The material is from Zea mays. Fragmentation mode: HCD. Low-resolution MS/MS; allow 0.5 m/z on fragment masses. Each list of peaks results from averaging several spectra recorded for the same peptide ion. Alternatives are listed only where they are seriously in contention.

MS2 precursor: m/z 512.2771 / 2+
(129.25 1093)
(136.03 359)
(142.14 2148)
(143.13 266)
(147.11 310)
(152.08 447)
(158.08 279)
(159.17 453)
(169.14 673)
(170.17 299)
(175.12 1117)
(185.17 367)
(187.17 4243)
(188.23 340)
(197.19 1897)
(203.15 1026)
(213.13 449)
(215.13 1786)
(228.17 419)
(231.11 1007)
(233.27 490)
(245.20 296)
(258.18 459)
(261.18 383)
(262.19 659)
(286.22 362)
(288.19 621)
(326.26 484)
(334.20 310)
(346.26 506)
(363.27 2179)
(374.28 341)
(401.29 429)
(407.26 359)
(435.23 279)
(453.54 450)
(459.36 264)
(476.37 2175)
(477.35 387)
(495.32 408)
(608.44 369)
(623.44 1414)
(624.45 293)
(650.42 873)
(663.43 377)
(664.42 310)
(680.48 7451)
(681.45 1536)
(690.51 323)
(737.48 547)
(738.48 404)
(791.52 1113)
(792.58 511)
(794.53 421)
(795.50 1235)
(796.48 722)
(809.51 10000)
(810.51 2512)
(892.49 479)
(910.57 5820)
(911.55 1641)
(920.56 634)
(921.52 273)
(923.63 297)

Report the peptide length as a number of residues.
9 residues in total.

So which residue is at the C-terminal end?
That is arginine (R).

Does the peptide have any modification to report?
No, none to report.

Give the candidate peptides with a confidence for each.
ITEGFITSR, 99%

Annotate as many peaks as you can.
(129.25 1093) [none]
(136.03 359) [none]
(142.14 2148) [none]
(143.13 266) [none]
(147.11 310) [none]
(152.08 447) [none]
(158.08 279) [none]
(159.17 453) [none]
(169.14 673) [none]
(170.17 299) [none]
(175.12 1117) [y1]
(185.17 367) [none]
(187.17 4243) [a2]
(188.23 340) [none]
(197.19 1897) [b2-H2O]
(203.15 1026) [none]
(213.13 449) [none]
(215.13 1786) [b2]
(228.17 419) [none]
(231.11 1007) [none]
(233.27 490) [none]
(245.20 296) [y2-NH3]
(258.18 459) [none]
(261.18 383) [none]
(262.19 659) [y2]
(286.22 362) [none]
(288.19 621) [none]
(326.26 484) [b3-H2O]
(334.20 310) [none]
(346.26 506) [y3-NH3]
(363.27 2179) [y3]
(374.28 341) [none]
(401.29 429) [b4]
(407.26 359) [none]
(435.23 279) [none]
(453.54 450) [none]
(459.36 264) [y4-NH3]
(476.37 2175) [y4]
(477.35 387) [y4 iso1]
(495.32 408) [none]
(608.44 369) [none]
(623.44 1414) [y5]
(624.45 293) [y5 iso1]
(650.42 873) [none]
(663.43 377) [y6-NH3]
(664.42 310) [none]
(680.48 7451) [y6]
(681.45 1536) [y6 iso1]
(690.51 323) [none]
(737.48 547) [none]
(738.48 404) [none]
(791.52 1113) [y7-H2O]
(792.58 511) [y7-H2O iso1]
(794.53 421) [none]
(795.50 1235) [none]
(796.48 722) [none]
(809.51 10000) [y7]
(810.51 2512) [y7 iso1]
(892.49 479) [y8-H2O]
(910.57 5820) [y8]
(911.55 1641) [y8 iso1]
(920.56 634) [none]
(921.52 273) [none]
(923.63 297) [none]